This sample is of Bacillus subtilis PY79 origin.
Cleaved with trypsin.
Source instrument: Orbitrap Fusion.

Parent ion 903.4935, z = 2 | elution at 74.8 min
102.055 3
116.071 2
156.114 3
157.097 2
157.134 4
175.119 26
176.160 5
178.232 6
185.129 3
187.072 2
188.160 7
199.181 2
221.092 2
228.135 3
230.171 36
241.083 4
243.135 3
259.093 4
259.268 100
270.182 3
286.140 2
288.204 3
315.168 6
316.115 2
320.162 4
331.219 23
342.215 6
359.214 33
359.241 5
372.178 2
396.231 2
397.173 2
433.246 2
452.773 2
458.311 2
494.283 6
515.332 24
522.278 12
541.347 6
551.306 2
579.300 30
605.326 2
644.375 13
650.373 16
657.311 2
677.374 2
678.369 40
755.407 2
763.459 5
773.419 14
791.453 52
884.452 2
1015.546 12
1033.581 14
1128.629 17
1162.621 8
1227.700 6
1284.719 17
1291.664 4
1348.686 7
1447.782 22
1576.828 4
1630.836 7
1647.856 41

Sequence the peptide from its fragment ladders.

The neutral mass is 1804.972 Da for the 2+ precursor at m/z 903.4935.

y ions, from the C-terminus, starting at water plus a proton (19.018):
y1 175.119: +156.101 = R
y2 288.204: +113.085 = L/I
y3 359.241: +71.037 = A
y4 458.311: +99.070 = V
y5 515.332: +57.021 = G
y6 644.375: +129.043 = E
y7 773.419: +129.044 = E
y9 1015.546: +242.127 = a gap that could be E + L/I
y10 1128.629: +113.083 = L/I
y11 1227.700: +99.071 = V
y12 1284.719: +57.019 = G
y13 1447.782: +163.063 = Y
Final y -> MH+: 358.20 = E with the terminal +229.16

The b ladder begins at 1.007 (a proton) and is read from the N-terminus:
b1 359.214: +358.207 = E with the terminal +229.16
b2 522.278: +163.064 = Y
b3 579.300: +57.022 = G
b4 678.369: +99.069 = V
b5 791.453: +113.084 = L/I
b7 1033.581: +242.128 = a gap that could be E + L/I
b8 1162.621: +129.040 = E
b9 1291.664: +129.043 = E
b10 1348.686: +57.022 = G

Combined: (tmt)-EYGVL<gap 242.128>EEGVALR. These steps give only the mass of each gap. Leu and Ile weigh the same, so both are written L.

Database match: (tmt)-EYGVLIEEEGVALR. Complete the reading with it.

242.128 = IE (calculated 242.127)
Peptide mass: 1804.977 Da (calculated).

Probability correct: 0.99
Peak annotations:
- 175.12: y1
- 288.20: y2
- 359.24: y3
- 458.31: y4
- 515.33: y5
- 644.38: y6
- 773.42: y7
- 1015.55: y9
- 1128.63: y10
- 1227.70: y11
- 1284.72: y12
- 1447.78: y13
- 359.21: b1
- 522.28: b2
- 579.30: b3
- 678.37: b4
- 791.45: b5
- 1033.58: b7
- 1162.62: b8
- 1291.66: b9
- 1348.69: b10
- 342.22: y3-NH3
- 755.41: y7-H2O
- 884.45: y8-H2O
- 331.22: a1
- 494.28: a2
- 551.31: a3
- 650.37: a4
- 763.46: a5
- 157.10: internal GV
- 157.13: internal AL-CO
- 185.13: internal AL
- 187.07: internal EG
- 221.09: internal YG
- 228.14: internal GVA
- 241.08: internal EE-H2O
- 243.14: internal IE
- 259.09: internal EE
- 270.18: internal GVL
- 286.14: internal EGV
- 316.12: internal EEG
- 320.16: internal YGV
- 372.18: internal IEE
- 433.25: internal YGVL
- 102.06: imm E
- 230.17: tag ion